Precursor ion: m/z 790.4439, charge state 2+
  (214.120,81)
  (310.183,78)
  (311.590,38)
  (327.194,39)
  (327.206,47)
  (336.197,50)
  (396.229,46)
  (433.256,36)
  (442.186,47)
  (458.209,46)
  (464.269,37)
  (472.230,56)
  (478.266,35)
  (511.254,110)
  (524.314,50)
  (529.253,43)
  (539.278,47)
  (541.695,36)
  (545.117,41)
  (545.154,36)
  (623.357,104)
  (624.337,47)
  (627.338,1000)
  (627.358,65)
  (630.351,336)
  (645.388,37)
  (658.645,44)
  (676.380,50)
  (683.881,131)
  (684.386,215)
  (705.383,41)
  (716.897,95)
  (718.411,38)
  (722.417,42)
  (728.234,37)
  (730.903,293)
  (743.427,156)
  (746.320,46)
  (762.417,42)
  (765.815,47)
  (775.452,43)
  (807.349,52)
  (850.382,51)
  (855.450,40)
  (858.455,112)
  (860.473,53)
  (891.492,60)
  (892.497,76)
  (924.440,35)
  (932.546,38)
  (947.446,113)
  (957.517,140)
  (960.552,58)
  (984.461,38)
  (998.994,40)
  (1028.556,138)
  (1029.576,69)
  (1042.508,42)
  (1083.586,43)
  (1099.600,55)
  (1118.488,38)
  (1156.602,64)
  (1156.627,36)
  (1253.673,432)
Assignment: VNLPGAAVDLPAVSEK (0.99)
Monoisotopic mass: 1578.8617 Da
Error: +7.3 ppm
Explained intensity: 57%
Bond coverage: 9 of 15
Source protein: Pyruvate kinase PKM (PKM, P14618)
Taxon: Homo sapiens
Termini: one end was not made by the enzyme
Assigned peaks:
  (214.120,81) = b2
  (310.183,78) = none
  (311.590,38) = none
  (327.194,39) = none
  (327.206,47) = b3
  (336.197,50) = none
  (396.229,46) = none
  (433.256,36) = none
  (442.186,47) = none
  (458.209,46) = none
  (464.269,37) = none
  (472.230,56) = none
  (478.266,35) = none
  (511.254,110) = internal PGAAVD
  (524.314,50) = none
  (529.253,43) = none
  (539.278,47) = none
  (541.695,36) = none
  (545.117,41) = none
  (545.154,36) = none
  (623.357,104) = b7
  (624.337,47) = none
  (627.338,1000) = y13++
  (627.358,65) = none
  (630.351,336) = y6
  (645.388,37) = none
  (658.645,44) = none
  (676.380,50) = none
  (683.881,131) = y14++
  (684.386,215) = y14++ isotope
  (705.383,41) = b8-NH3
  (716.897,95) = none
  (718.411,38) = none
  (722.417,42) = b8
  (728.234,37) = none
  (730.903,293) = none
  (743.427,156) = y7
  (746.320,46) = none
  (762.417,42) = none
  (765.815,47) = none
  (775.452,43) = none
  (807.349,52) = none
  (850.382,51) = none
  (855.450,40) = none
  (858.455,112) = y8
  (860.473,53) = none
  (891.492,60) = none
  (892.497,76) = none
  (924.440,35) = none
  (932.546,38) = none
  (947.446,113) = none
  (957.517,140) = y9
  (960.552,58) = none
  (984.461,38) = none
  (998.994,40) = none
  (1028.556,138) = y10
  (1029.576,69) = b11-H2O
  (1042.508,42) = none
  (1083.586,43) = none
  (1099.600,55) = y11
  (1118.488,38) = none
  (1156.602,64) = none
  (1156.627,36) = y12
  (1253.673,432) = y13

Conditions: The sample originates from Homo sapiens. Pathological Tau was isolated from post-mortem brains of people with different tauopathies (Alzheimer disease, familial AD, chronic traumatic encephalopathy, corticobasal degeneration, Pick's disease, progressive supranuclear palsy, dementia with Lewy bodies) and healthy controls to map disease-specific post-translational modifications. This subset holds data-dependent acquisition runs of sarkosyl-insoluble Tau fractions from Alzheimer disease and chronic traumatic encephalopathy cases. Sample details: material: cerebral cortex; clinical group: chronic traumatic encephalopathy; extract: sarkosyl-insoluble fraction. Proteolysis was carried out with trypsin. The spectra were recorded on timsTOF Pro.